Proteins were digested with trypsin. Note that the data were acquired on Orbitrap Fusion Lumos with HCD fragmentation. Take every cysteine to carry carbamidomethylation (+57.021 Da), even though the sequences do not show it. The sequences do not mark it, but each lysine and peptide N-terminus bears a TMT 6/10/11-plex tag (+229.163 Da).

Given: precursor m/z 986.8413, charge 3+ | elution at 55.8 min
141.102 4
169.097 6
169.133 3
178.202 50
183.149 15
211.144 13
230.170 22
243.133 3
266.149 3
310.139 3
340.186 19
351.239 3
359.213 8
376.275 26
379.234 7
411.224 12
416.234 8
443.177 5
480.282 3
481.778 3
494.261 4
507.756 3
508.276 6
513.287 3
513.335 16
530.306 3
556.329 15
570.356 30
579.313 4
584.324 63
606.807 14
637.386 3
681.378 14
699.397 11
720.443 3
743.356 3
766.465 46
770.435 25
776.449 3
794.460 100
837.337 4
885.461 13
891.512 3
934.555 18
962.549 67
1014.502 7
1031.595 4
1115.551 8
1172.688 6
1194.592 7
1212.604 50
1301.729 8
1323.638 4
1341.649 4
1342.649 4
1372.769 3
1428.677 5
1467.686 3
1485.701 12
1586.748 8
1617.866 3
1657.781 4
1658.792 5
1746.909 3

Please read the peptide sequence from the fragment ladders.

The precursor at m/z 986.8413, charge 3+, has a neutral mass of 2957.502 Da.

Reading the y ions from the C-terminus, with water plus a proton (19.018) as the start:
y1 376.275: +357.257 = K(+229.16)
y2 513.335: +137.060 = H
y3 570.356: +57.021 = G
y4 699.397: +129.041 = E
y5 770.435: +71.038 = A
y6 885.461: +115.026 = D
y7 1014.502: +129.041 = E
y8 1115.551: +101.049 = T
y9 1212.604: +97.053 = P
y10 1341.649: +129.045 = E
y11 1428.677: +87.028 = S
y12 1485.701: +57.024 = G
y13 1586.748: +101.047 = T
y14 1657.781: +71.033 = A
Remainder from the last y ion to MH+: 1300.73 = unidentified residues

From the N-terminus, the b series, with one proton (1.007) as its origin:
b1 359.213: +358.206 = E with the terminal +229.16
b2 416.234: +57.021 = G
b3 513.287: +97.053 = P
b4 584.324: +71.037 = A
b5 681.378: +97.054 = P
b6 794.460: +113.082 = L/I
b7 891.512: +97.052 = P
b8 962.549: +71.037 = A
b10 1172.688: +210.139 = a gap that fits L/I + P (order open)
b11 1301.729: +129.041 = E
b12 1372.769: +71.040 = A
b ion 1617.866: +245.097 = a gap that fits M + N (order open)
b ion 1746.909: +129.043 = E

Combined: EGPAPLPA{210.139}EATGSEPTEDAEGHK. These steps give only the mass of each gap. Any L could be I.

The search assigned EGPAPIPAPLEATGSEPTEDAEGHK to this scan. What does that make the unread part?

210.139: PL, 210.137 by calculation
Its calculated mass is 2957.502 Da, and the precursor gives 2957.502.

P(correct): 99%
Fragment matches:
- 794.460: b6
- 962.549: b8
- 584.324: b4
- 1212.604: y9
- 766.465: a6
- 570.356: y3
- 376.275: y1
- 770.435: y5
- 230.170: intact tag
- 340.186: int(PLE)
- 934.555: a8
- 513.335: y2
- 183.149: int(PI-CO)
- 556.329: a4
- 681.378: b5
- 606.807: y9(2+)
- 885.461: y6
- 211.144: int(PI)
- 411.224: int(APLE)
- 1485.701: y12
- 699.397: y4
- 416.234: b2
- 1586.748: y13
- 1115.551: y8
- 359.213: b1
- 1301.729: b11
- 1194.592: y9-H2O
- 379.234: int(PAPI)
- 1014.502: y7
- 169.097: int(PA)
- 508.276: int(PAPLE)
- 1172.688: b10
- 1658.792: y14 M+1
- 443.177: int(PTED)
- 1428.677: y11
- 1323.638: y10-H2O
- 1657.781: y14
- 141.102: int(PA-CO)
- 1342.649: y10 M+1
- 579.313: int(PAPLEA)
- 1341.649: y10
- 776.449: b6-H2O
- 1467.686: y12-H2O
- 513.287: b3
- 891.512: b7
- 1372.769: b12
- 243.133: int(LE)
- 266.149: int(PAP)
- 507.756: y7(2+)
- 743.356: y12(2+)
- 1617.866: b15
- 1746.909: b16